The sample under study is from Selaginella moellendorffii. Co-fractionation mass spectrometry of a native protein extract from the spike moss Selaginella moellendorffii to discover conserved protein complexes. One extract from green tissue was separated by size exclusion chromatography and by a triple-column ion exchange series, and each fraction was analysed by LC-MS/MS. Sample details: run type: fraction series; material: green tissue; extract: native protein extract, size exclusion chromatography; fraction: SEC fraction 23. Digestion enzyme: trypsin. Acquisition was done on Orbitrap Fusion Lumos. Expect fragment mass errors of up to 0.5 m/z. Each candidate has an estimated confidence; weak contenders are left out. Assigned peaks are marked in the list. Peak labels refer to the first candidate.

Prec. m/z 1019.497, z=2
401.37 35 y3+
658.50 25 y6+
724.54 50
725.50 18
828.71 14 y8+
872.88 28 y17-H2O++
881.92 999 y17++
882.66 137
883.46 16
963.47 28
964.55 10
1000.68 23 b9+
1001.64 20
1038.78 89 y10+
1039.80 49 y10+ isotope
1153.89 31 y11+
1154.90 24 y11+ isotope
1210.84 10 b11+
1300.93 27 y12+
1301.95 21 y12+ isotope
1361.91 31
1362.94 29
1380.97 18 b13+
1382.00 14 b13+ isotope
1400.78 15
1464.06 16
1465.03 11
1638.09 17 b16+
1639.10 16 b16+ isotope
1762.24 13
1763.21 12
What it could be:
- LYPGGSYFDPLGLAADPER, 0.90
Formula: C94H136N22O29
Calculated monoisotopic mass: 2036.9844 Da
Share of listed intensity explained: 78%
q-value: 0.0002